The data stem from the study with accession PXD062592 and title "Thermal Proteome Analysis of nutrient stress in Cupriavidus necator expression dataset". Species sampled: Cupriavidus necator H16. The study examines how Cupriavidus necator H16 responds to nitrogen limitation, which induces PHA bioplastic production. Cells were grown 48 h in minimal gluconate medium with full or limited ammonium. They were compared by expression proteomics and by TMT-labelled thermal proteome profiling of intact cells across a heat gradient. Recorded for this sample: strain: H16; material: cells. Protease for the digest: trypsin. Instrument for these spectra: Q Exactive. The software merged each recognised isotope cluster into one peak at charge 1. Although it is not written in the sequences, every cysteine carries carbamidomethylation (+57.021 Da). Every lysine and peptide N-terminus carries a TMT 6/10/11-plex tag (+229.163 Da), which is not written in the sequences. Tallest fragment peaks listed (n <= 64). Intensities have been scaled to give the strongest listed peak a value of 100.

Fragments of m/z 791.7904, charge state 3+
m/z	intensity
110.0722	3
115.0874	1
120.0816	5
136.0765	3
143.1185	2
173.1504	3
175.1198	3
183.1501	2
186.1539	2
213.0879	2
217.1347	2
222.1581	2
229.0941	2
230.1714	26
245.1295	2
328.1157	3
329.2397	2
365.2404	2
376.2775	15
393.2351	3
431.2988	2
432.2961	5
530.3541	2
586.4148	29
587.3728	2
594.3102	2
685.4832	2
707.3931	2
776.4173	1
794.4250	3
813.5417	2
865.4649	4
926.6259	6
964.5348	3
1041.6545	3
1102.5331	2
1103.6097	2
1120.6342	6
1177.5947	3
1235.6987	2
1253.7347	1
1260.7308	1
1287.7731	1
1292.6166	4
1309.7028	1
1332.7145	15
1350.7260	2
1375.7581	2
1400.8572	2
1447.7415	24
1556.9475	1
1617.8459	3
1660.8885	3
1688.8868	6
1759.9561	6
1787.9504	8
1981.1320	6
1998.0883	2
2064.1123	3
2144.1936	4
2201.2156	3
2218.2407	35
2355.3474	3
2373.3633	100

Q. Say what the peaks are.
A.
* 376.28 = y1+
* 586.41 = y3+
* 685.48 = y4+
* 813.54 = y6+
* 926.63 = y7+
* 1041.65 = y8+
* 1253.73 = y10+
* 1981.13 = y18+
* 393.24 = b1+
* 594.31 = b4+
* 707.39 = b5+
* 794.43 = b6+
* 865.46 = b7+
* 964.53 = b8+
* 1120.63 = b9+
* 1332.71 = b11+
* 1447.74 = b12+
* 1617.85 = b14+
* 1688.89 = b15+
* 1787.95 = b16+
* 1998.09 = b18+
* 776.42 = b6-H2O+
* 1103.61 = b9-NH3+
* 365.24 = a1+
* 1660.89 = a15+
* 1759.96 = a16+
* 2373.36 = p+
* 328.12 = internal PDD
* 136.08 = imm Y
* 230.17 = cleaved tag

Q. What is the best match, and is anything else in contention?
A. YGGSLSAVRPDDLGAVPLK
Est. probability: 0.99

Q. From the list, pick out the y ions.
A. y1, y3, y4, y6, y7, y8, y10 and y18.

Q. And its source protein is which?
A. Beta-ketoadipyl-CoA thiolase (pcaF, Q0K4S3), residues 17 to 35.

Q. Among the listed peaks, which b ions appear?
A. b1, b4, b5, b6, b7, b8, b9, b11, b12, b14, b15, b16 and b18.

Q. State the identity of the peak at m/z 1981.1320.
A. That's y18+ at m/z 1981.1320, in other words the last 18 residues (GGSLSAVRPDDLGAVPLK), charge 1+.